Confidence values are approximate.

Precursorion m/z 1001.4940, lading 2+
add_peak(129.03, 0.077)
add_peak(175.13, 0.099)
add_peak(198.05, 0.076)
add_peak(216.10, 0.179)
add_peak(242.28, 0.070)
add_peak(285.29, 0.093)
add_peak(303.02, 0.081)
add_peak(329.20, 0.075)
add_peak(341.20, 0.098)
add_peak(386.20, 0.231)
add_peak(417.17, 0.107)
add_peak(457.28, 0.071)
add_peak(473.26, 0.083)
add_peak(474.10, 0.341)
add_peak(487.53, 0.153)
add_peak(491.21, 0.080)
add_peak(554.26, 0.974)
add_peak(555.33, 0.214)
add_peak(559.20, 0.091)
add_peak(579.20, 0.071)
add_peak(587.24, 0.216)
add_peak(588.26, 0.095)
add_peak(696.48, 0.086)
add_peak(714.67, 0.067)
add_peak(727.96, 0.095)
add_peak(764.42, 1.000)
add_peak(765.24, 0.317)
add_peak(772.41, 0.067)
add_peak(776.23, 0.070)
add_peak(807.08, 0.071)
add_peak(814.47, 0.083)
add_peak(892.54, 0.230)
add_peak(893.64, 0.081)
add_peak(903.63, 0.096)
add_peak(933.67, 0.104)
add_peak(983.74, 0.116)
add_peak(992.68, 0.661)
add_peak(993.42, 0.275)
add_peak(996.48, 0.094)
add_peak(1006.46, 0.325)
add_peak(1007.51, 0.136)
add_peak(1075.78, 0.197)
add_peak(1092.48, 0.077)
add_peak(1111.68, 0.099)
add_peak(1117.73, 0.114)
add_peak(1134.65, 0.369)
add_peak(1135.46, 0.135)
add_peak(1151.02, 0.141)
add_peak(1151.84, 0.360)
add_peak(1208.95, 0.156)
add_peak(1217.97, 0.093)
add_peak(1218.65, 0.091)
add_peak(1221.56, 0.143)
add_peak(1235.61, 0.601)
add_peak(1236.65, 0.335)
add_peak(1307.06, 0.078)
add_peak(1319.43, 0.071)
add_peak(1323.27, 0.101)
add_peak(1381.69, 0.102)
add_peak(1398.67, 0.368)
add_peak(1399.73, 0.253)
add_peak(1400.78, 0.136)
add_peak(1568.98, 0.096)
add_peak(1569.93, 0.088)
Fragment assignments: 175.13 y1 +R, 329.20 y3 +GP, 386.20 y4 +G, 457.28 y5 +A, 554.26 y6 +P, 764.42 y8 +PL, 892.54 y9 +Q, 1006.46 y10 +N, 1134.65 y11 +Q, 1235.61 y12 +T, 1398.67 y13 +Y, 1568.98 y15 +GL, 216.10 b2 +QS, 303.02 b3 +S, 491.21 b5 +MG, 996.48 b9, 1218.65 y12-NH3, 1381.69 y13-NH3, 198.05 b2-H2O, 417.17 b4-NH3, 473.26 b5-H2O, 474.10 b5-NH3, 587.24 b6-NH3, 1092.48 b10-H2O, 1221.56 b11-NH3, 992.68 precursor-H2O 2+, 993.42 precursor-NH3 2+, 555.33 y6 M+1, 588.26 b6-NH3 M+1, 765.24 y8 M+1, 893.64 y9 M+1, 1007.51 y10 M+1, 1135.46 y11 M+1, 1236.65 y12 M+1, 1399.73 y13 M+1, 1569.93 y15 M+1
Peptide candidates:
  QSSMGLYTQNQPLPAGGPR - 0.99
Mods: none | Calculated mass: 2000.9738 Da | Matched intensity: 74% | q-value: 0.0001 | Protein match: Mediator of RNA polymerase II transcription subunit 12 (Med12, A2AGH6) | Observed mass: 2000.973 Da | Stretches of unproven order: Q1-S2, P12-L13, G17-P18

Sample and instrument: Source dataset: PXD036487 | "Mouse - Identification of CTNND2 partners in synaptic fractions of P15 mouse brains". The sample originates from Mus musculus. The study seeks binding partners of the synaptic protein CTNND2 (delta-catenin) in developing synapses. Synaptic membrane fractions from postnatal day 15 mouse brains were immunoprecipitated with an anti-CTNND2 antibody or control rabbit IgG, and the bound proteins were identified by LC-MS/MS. The proteins had been digested by trypsin. The measurements used Orbitrap Fusion as the mass spectrometer and HCD for fragmentation. Fragment masses are of low resolution, good to about 0.5 m/z.